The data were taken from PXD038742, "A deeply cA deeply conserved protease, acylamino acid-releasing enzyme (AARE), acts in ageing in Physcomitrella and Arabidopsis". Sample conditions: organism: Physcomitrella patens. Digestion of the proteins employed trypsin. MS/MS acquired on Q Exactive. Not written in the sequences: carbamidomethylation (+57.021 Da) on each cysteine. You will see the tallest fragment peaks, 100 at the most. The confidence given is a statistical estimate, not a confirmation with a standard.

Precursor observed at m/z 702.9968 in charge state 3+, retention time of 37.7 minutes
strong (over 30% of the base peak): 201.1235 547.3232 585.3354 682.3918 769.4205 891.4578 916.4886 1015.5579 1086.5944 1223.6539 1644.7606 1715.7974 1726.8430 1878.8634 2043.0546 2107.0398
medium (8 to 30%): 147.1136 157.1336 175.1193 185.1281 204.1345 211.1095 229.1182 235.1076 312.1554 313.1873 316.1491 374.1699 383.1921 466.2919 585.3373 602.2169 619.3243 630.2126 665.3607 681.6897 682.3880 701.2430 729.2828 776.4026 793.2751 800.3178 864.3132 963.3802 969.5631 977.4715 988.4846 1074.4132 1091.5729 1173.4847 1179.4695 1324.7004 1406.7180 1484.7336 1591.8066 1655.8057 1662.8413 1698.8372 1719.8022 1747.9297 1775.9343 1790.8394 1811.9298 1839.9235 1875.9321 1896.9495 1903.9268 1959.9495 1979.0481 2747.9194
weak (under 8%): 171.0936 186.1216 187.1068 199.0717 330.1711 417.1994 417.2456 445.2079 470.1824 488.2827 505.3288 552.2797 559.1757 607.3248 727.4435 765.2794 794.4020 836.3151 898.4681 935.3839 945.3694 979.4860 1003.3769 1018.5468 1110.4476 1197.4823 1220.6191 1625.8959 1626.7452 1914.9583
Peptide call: EVYACCTHAVFSPPAIER (0.99)
PTMs: only the fixed ones; Chemical formula: C92H139N25O28S2; Precursor error: +1.1 ppm
Peak annotations: 175.1193: y1; 201.1235: a2; 211.1095: b2-H2O; 229.1182: b2; 235.1076: int. YA; 374.1699: b3-H2O; 417.2456: y3; 445.2079: b4-H2O; 470.1824: int. CTHA; 488.2827: y4; 559.1757: int. CCTH; 585.3354: y5; 665.3607: y6-NH3; 682.3880: y6; 769.4205: y7; 916.4886: y8; 1003.3769: b8-H2O; 1015.5579: y9; 1074.4132: b9-H2O; 1086.5944: y10; 1173.4847: b10-H2O; 1223.6539: y11; 1324.7004: y12; 1484.7336: y13; 1626.7452: y14-H2O; 1644.7606: y14; 1715.7974: y15; 1878.8634: y16
Looks chimeric with: ALESLPLENYQK (2+, m/z 702.87): 147.1136: y1; 185.1281: b2; 552.2797: y4; 794.4020: y6; 891.4578: y7; 1091.5729: y9; 1220.6191: y10